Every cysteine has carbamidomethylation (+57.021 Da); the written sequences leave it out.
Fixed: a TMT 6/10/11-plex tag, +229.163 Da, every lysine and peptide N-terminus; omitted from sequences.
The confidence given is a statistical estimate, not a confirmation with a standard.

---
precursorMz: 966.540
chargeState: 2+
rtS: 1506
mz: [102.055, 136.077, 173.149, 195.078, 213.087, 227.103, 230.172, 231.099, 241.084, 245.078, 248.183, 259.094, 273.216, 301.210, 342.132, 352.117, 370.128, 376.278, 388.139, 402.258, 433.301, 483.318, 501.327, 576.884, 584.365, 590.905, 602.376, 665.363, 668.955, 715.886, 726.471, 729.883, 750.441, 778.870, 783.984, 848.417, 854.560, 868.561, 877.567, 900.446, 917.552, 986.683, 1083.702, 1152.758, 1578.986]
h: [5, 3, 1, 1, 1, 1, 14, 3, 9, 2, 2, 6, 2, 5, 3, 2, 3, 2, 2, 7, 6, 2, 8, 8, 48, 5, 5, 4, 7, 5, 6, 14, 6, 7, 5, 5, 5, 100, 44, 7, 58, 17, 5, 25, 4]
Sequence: ATVT[Phospho]PS[Phospho]PVKGK
Posterior probability: 0.99
Modifications: phosphorylation on T4 and phosphorylation on S6; Bond coverage: 6 of 10; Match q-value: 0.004; From protein: Nuclear ubiquitous casein and cyclin-dependent kinase substrate 1 (NUCKS1, Q9H1E3); Species: Homo sapiens; Measured neutral mass: 1931.065 Da
Peak identities:
  376.278 y1
  433.301 y2
  986.683 y5
  301.210 b1
  402.258 b2
  501.327 b3
  1152.758 y7-H3PO4
  576.884 y7-H3PO4²⁺
  483.318 b3-H2O
  584.365 b4-H3PO4
  848.417 b6-H3PO4
  273.216 a1
  917.552 precursor-H3PO4²⁺
  230.172 intact tag

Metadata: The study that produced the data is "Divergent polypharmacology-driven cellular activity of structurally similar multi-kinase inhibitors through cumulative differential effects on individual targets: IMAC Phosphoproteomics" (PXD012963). Source organism: Homo sapiens. The study compares two structurally related multi-kinase inhibitors, foretinib and cabozantinib, in lung cancer cells to explain their different anticancer activity. This dataset holds IMAC phosphoproteomics of H1155 cells treated with either drug or DMSO in duplicate, with all six samples combined in one TMT 6-plex pool and split into fractions. Sample conditions: strain: NCI-H1155; material: cells; health: lung cancer cell line; dose: 1 µM; time: 3 h; extract: IMAC phosphopeptide enrichment; tmt channels: DMSO vehicle, foretinib, cabozantinib (duplicates each). Proteins were proteolysed with trypsin. Analysis was carried out on Q Exactive.